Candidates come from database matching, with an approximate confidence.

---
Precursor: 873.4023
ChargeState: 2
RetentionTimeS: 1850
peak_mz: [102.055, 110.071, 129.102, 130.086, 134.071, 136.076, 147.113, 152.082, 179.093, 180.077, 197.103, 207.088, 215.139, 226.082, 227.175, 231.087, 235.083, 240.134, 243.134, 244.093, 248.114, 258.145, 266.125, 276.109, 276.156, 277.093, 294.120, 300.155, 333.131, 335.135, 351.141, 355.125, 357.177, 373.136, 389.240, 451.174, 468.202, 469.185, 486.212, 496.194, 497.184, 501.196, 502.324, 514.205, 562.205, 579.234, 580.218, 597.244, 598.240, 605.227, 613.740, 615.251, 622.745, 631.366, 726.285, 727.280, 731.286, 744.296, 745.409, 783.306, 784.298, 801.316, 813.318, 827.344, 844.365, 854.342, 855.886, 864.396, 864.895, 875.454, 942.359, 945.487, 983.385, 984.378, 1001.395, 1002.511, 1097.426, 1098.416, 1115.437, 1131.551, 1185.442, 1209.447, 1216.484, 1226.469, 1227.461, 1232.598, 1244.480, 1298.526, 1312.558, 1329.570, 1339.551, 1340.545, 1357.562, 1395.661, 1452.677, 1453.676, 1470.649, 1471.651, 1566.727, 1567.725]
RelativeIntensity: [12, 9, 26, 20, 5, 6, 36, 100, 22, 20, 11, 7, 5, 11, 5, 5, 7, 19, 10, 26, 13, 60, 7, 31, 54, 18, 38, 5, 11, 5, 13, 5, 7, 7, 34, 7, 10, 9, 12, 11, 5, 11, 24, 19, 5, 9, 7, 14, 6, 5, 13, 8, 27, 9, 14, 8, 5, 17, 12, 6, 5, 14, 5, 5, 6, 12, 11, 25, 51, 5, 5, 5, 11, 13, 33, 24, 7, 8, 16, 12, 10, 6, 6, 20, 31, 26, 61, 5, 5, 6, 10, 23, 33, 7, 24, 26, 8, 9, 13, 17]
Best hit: (ac)-HNGYTEGAENELIEK
Confidence: 85%
Other possibilities: none
Mods: acetylation on the N-terminus; Chemical formula: C74H112N20O29; Error: -0.2 ppm; Share of listed intensity explained: 84%; Bonds covered: 13 of 14; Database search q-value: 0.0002; Observed mass: 1744.790 Da; Residues the ladder does not order: A8-E9
Peaks accounted for: Imm-E 102.055; Imm-H 110.071; y1-H2O 129.102; y1-NH3 130.086; Imm-Y 136.076; y1 147.113; a1 152.082; b1 180.077; int. EL-CO 215.139; int. EN-H2O 226.082; int. LI 227.175; int. EL 243.134; int. EN 244.093; y2-H2O 258.145; a2 266.125; b2-H2O 276.109; y2 276.156; b2-NH3 277.093; b2 294.120; b3-H2O 333.131; int. NGY 335.135; b3 351.141; int. ENE-H2O 355.125; int. NEL 357.177; int. ENE 373.136; y3 389.240; a4 486.212; b4-H2O 496.194; y4 502.324; b4 514.205; b5-H2O 597.244; b11-H2O(2+) 613.740; b5 615.251; b11(2+) 622.745; y5 631.366; b6-H2O 726.285; b6 744.296; y6 745.409; b7-H2O 783.306; b7 801.316; b8-H2O 854.342; prec-H2O(2+) 864.396; prec-NH3(2+) 864.895; y8 945.487; b9-H2O 983.385; b9-NH3 984.378; b9 1001.395; y9 1002.511; b10-H2O 1097.426; b10-NH3 1098.416; b10 1115.437; y10 1131.551; a11 1216.484; b11-H2O 1226.469; b11-NH3 1227.461; y11 1232.598; b11 1244.480; a12 1329.570; b12-H2O 1339.551; b12-NH3 1340.545; b12 1357.562; y12 1395.661; y13 1452.677; y13 isotope 1453.676; b13 1470.649; b13 isotope 1471.651; y14 1566.727; y14 isotope 1567.725

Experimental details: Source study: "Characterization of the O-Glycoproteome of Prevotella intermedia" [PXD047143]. This sample is of Prevotella intermedia ATCC 25611 = DSM 20706 origin. Sample conditions: strain: ATCC 25611. The proteins had been digested by trypsin. Instrument = Orbitrap Fusion Lumos.